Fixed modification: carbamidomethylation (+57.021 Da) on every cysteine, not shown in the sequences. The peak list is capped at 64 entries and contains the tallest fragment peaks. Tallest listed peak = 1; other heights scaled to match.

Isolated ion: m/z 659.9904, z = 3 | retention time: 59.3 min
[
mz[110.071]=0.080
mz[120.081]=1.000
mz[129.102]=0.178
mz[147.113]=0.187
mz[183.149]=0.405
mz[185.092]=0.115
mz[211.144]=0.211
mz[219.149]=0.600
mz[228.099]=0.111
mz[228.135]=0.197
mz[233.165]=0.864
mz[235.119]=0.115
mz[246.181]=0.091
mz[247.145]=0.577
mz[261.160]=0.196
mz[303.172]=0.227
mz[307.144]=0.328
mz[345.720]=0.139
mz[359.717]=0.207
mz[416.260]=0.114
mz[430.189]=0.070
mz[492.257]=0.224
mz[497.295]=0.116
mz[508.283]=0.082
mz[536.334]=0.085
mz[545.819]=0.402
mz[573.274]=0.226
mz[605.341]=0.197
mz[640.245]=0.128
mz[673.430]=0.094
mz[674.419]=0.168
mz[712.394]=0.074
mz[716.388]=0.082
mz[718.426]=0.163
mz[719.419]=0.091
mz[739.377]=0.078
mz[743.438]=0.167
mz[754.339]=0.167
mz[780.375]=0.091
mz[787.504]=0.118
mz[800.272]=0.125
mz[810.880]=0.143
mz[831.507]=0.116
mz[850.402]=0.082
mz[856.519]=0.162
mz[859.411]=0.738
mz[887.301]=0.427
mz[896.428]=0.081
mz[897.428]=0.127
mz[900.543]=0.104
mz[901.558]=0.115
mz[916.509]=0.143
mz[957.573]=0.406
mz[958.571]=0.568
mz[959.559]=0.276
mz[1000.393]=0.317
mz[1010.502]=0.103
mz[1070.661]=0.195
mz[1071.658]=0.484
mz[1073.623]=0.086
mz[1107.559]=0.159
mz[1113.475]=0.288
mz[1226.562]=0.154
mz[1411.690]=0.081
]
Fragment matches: 147.113: y1; 307.144: y2; 640.245: y5; 800.272: y6; 887.301: y7; 1000.393: y8; 1113.475: y9; 1226.562: y10; 754.339: y13(2+); 810.880: y14(2+); 859.411: y15(2+); 573.274: y15(3+); 261.160: b2; 129.102: y1-H2O; 850.402: y15-H2O(2+); 233.165: a2; 492.257: int. PLSGH; 605.341: int. PLSGHL; 110.071: imm. H; 120.081: imm. F
Putative IDs: {"LFPLSGHLLLSCSMDCK": 0.99}
Mods: only the fixed ones
Molecular formula: C86H140N22O25S3
Calculated mass: 1976.9522 Da
Error: -1.4 ppm
Explained intensity: 42%
Protein match: Pre-mRNA-processing factor 17 (CDC40, O60508)
Protein positions: 296-312
Organism: Homo sapiens
Measured neutral mass: 1976.949 Da
Residues whose order the peaks leave open: L1-F2, S5-H7, S13-D15

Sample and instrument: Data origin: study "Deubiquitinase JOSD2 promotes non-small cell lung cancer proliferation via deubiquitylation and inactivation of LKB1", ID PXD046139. Taxon: Homo sapiens. Sample details: material: cell lysate affinity pull-down. The protease here was trypsin. Precursors were fragmented using HCD; instrument: Q Exactive Plus.